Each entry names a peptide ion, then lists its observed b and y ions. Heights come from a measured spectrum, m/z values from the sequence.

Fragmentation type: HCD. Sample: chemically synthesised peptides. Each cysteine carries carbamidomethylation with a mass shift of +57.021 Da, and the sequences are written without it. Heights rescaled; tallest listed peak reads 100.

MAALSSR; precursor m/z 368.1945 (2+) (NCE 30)
{175.12, 64} (y1);{203.08, 23} (b2);{262.15, 9} (y2);{274.12, 12} (b3);{349.18, 28} (y3);{462.27, 29} (y4);{533.30, 100} (y5);{604.34, 89} (y6)

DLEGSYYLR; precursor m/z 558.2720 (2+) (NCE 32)
{175.12, 14} (y1);{229.12, 48} (b2);{288.20, 13} (y2);{307.67, 1} (y4++);{351.18, 1} (y5++);{358.16, 5} (b3);{415.18, 1} (b4);{451.27, 21} (y3);
{500.76, 1} (y8++);{502.21, 1} (b5);{614.33, 17} (y4);{701.36, 16} (y5);{758.38, 100} (y6);{887.43, 92} (y7)

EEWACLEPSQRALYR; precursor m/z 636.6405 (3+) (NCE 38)
{175.12, 30} (y1);{259.09, 16} (b2);{338.18, 5} (y2);{339.71, 1} (y5++);{403.74, 2} (y6++);{445.17, 3} (b3);{447.25, 2} (y7++);{451.27, 3} (y3);
{495.78, 100} (y8++);{516.21, 2} (b4);{522.30, 10} (y4);{560.30, 22} (y9++);{616.84, 36} (y10++);{696.86, 65} (y11++);{732.37, 72} (y12++);{825.41, 20} (y13++);
{990.55, 5} (y8);{1119.59, 1} (y9)

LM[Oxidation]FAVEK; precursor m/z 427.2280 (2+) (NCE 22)
{147.11, 8} (y1);{261.13, 23} (b2);{276.16, 7} (y2);{370.69, 8} (y6++);{375.22, 5} (y3);{408.20, 4} (b3);{446.26, 10} (y4);{479.23, 4} (b4);
{578.30, 4} (b5);{593.33, 100} (y5);{707.34, 3} (b6);{740.36, 38} (y6)

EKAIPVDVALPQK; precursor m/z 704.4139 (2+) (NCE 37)
{147.11, 4} (y1);{258.14, 40} (b2);{275.17, 6} (y2);{329.18, 66} (b3);{372.22, 100} (y3);{426.74, 1} (b8++);{442.27, 13} (b4);{462.26, 1} (b9++);
{483.78, 2} (y9++);{485.31, 14} (y4);{539.32, 1} (b5);{540.33, 1} (y10++);{556.35, 6} (y5);{638.39, 1} (b6);{639.89, 1} (y12++);{655.41, 4} (y6);
{770.44, 4} (y7);{852.48, 1} (b8);{869.51, 2} (y8);{923.52, 1} (b9);{966.56, 26} (y9);{1036.60, 1} (b10);{1079.65, 2} (y10);{1150.68, 2} (y11)